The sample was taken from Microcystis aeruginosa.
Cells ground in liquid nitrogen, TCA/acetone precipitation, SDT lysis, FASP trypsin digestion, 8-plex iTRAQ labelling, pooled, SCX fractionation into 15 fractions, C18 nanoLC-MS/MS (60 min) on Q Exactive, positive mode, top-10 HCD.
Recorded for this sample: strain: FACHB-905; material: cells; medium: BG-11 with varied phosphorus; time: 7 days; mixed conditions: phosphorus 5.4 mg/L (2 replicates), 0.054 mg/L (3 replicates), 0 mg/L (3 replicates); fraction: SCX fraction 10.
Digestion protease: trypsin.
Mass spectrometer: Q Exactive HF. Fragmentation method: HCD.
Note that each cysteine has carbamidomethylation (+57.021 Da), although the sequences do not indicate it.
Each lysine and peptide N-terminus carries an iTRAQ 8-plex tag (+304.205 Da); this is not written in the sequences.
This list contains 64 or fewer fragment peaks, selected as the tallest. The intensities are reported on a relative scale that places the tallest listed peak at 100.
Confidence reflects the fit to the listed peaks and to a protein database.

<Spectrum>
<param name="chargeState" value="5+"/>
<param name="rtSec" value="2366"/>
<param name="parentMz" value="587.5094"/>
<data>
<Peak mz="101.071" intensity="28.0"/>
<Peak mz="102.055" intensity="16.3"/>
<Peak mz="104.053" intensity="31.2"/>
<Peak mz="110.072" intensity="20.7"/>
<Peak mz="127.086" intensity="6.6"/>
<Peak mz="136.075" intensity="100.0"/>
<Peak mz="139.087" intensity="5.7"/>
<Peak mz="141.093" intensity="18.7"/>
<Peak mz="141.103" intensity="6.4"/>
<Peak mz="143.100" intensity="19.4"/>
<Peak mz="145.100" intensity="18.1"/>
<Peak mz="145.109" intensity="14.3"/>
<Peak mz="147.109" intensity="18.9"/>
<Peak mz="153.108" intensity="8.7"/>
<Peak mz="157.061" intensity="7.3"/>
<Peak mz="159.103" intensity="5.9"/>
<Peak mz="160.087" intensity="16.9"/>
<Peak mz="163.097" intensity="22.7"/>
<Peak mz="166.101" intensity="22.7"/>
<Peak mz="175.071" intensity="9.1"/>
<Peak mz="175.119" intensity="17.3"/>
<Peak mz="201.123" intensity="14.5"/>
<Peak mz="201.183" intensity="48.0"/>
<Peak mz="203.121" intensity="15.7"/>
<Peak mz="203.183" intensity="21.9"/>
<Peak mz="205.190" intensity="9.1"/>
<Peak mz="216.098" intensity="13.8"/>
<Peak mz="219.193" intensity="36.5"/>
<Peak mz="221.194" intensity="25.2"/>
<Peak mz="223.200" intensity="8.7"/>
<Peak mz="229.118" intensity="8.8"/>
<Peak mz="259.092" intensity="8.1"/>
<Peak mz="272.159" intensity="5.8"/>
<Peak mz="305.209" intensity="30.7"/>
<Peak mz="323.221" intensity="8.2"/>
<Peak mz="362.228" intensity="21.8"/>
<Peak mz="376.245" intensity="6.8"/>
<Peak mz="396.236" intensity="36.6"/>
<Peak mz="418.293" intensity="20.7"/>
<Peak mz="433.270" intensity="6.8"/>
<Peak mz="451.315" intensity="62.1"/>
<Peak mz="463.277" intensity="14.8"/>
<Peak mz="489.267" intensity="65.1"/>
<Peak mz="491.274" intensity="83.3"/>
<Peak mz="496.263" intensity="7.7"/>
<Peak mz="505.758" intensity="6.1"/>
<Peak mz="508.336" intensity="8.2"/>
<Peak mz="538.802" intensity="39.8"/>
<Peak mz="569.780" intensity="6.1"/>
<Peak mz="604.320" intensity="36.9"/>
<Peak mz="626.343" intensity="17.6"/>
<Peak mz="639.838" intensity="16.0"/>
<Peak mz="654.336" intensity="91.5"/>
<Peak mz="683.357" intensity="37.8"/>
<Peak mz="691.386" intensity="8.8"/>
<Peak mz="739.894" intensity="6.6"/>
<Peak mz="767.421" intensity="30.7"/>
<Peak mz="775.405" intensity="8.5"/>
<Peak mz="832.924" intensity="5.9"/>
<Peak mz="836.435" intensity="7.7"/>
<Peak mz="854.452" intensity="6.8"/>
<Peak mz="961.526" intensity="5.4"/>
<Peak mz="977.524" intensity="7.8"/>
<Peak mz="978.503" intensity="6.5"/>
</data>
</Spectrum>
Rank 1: GEYLSSSQLDALSAMVADSN(-17.03)KR
Confidence: 0.70
Neutral mass: 2932.511 Da
Fragment ions:
mz,ion
101.071,immonium Q
102.055,immonium E
104.053,immonium M
136.075,immonium Y
157.061,internal-SS-18
175.071,internal-SS
175.119,y1
201.123,internal-LS
216.098,internal-SQ
229.118,internal-LD
272.159,internal-ALS
305.209,tag ion
362.228,b1
396.236,y4^2
463.277,a2
489.267,y6^2
491.274,b2
538.802,y7^2
604.320,y8^2
626.343,a3
639.838,y9^2
654.336,b3
683.357,y10^2
739.894,y11^2
767.421,b4
775.405,y12^2
832.924,y13^2
836.435,b5-18
854.452,b5
977.524,y6
978.503,prec^3